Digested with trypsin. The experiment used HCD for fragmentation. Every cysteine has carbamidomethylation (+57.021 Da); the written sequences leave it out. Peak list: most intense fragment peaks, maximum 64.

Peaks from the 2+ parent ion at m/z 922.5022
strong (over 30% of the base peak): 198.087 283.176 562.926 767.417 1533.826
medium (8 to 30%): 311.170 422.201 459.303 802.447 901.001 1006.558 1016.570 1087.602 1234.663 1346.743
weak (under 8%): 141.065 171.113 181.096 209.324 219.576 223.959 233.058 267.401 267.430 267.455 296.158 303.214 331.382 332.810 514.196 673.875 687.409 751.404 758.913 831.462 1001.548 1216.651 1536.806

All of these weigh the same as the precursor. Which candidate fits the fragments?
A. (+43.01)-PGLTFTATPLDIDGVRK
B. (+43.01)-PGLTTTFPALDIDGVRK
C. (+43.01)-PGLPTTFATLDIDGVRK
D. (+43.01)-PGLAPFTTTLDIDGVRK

C. The matched b and y ions number 9 for A, 9 for B, 12 for C and 10 for D.

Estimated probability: 0.99
Identified fragments:
141.065  b1+
171.113  internal GL
198.087  b2+
283.176  a3+
303.214  y2+
311.170  b3+
459.303  y4+
687.409  y6+
758.913  y14-NH3++
767.417  y14++
802.447  y7+
1016.570  y9+
1087.602  y10+
1216.651  y11-H2O+
1234.663  y11+
1533.826  y14+